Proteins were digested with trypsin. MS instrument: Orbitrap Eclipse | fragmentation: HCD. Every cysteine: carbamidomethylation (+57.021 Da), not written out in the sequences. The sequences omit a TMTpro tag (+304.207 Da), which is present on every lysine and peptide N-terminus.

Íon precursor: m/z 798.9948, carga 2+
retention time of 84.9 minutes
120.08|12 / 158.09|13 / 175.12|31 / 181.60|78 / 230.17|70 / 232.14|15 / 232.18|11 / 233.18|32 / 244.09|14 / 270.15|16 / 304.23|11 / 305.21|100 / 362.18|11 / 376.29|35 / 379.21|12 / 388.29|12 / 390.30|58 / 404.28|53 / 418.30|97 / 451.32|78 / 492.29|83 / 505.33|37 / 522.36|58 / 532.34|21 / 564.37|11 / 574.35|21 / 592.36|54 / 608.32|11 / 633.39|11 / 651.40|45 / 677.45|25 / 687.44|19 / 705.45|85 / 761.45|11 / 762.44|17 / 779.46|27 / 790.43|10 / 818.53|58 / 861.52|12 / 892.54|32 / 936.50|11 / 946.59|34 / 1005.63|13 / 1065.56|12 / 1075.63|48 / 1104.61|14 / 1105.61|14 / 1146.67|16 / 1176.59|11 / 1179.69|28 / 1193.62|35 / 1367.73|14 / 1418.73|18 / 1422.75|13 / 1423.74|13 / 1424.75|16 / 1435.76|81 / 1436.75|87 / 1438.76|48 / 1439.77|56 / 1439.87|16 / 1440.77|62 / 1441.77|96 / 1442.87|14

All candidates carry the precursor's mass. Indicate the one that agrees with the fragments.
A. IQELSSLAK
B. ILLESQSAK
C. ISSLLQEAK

Selected: C, ISSLLQEAK. Counting the matched b and y ions gives 6 for A, 6 for B and 15 for C.

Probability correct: 0.99
Identified fragments: 451.32 is y1 | 522.36 is y2 | 651.40 is y3 | 779.46 is y4 | 892.54 is y5 | 1005.63 is y6 | 1179.69 is y8 | 418.30 is b1 | 505.33 is b2 | 592.36 is b3 | 705.45 is b4 | 818.53 is b5 | 946.59 is b6 | 1075.63 is b7 | 1146.67 is b8 | 633.39 is y3-18 | 761.45 is y4-18 | 762.44 is y4-17 | 574.35 is b3-18 | 687.44 is b4-18 | 390.30 is a1 | 564.37 is a3 | 677.45 is a4 | 305.21 is tag ion